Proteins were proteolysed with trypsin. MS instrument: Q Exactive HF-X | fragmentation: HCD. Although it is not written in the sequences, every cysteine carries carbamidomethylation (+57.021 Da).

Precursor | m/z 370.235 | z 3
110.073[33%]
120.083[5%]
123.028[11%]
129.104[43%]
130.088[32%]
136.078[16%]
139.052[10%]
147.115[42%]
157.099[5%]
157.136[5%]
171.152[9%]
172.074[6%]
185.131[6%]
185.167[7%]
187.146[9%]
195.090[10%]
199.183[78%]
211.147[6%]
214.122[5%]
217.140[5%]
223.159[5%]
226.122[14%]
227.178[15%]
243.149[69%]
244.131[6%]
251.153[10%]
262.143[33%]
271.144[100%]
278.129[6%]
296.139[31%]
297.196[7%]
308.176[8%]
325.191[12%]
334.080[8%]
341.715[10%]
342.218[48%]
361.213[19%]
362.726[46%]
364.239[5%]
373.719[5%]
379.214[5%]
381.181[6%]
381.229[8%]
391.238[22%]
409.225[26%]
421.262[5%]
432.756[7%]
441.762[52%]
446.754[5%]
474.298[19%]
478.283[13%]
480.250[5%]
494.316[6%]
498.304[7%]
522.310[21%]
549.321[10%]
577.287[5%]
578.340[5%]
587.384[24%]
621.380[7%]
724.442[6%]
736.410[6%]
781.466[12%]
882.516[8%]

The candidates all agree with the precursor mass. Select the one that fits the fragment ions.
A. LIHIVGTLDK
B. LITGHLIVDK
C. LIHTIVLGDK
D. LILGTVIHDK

Result: B, LITGHLIVDK. For the b and y ions, the match counts are 7 for A, 14 for B, 7 for C and 6 for D.

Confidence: confident
What each peak is:
mz,ion
199.183,a2
441.762,y8 2+
362.726,y6 2+
129.104,y1-H2O
147.115,y1
110.073,H immonium
262.143,y2
130.088,y1-NH3
296.139,TGH internal
409.225,ITGH internal
587.384,y5
391.238,y7 2+
522.310,b5
361.213,y3
474.298,y4
227.178,b2
781.466,y7
195.090,GH internal
251.153,HL internal
882.516,y8
308.176,GHL internal
498.304,y9 2+
432.756,y8-H2O 2+
494.316,a5
278.129,TGH-H2O internal
244.131,y2-H2O
724.442,y6
223.159,HL-CO internal
421.262,GHLI internal
364.239,HLI internal